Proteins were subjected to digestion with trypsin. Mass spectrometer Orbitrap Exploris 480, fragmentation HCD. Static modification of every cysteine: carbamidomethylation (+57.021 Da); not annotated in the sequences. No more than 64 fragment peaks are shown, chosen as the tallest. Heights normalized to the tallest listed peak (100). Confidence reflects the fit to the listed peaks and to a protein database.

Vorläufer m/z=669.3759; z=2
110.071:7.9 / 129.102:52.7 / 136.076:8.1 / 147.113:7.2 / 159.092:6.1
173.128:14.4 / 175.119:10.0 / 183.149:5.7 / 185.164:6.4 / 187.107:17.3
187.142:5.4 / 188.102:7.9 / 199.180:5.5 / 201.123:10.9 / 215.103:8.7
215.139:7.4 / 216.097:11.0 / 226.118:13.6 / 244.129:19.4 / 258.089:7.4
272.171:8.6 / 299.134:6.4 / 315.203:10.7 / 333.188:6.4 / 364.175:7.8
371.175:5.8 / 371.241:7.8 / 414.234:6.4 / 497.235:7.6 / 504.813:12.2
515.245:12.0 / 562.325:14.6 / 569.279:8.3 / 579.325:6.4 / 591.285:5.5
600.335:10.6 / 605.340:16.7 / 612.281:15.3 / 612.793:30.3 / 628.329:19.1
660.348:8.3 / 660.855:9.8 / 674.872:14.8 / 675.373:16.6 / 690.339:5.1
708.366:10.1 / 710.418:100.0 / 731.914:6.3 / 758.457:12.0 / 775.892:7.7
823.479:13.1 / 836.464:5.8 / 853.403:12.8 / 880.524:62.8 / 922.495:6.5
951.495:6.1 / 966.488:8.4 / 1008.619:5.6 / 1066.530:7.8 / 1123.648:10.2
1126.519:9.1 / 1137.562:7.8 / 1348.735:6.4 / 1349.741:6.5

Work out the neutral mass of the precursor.
1336.737 Da, the result of (m/z minus 1.00728) times 2.

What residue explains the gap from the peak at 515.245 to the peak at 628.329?
Observed 113.084, residue mass 113.084, matched to leucine or isoleucine (L/I).

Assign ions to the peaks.
y1 +R = 175.119, y2 +P = 272.171, y3 +V = 371.241, y6 +PIE = 710.418, y8 +GL = 880.524, y9 +K = 1008.619, y9++ = 504.813, y10 +D = 1123.648, y10++ = 562.325, b2 +DV = 215.103, b5 +DKG = 515.245, b6 +L = 628.329, b5-H2O = 497.235, a2 = 187.107, a6 = 600.335, parent-NH3++ = 660.855, internal DKGL = 414.234

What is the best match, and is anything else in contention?
DVDKGLPIEVPR [99%]
Looks chimeric with: IPCIYEVETGR/2 at m/z 668.83, with y3 = 333.188, b3 = 371.175, y6 = 690.339, y7 = 853.403, y8 = 966.488, y9 = 1126.519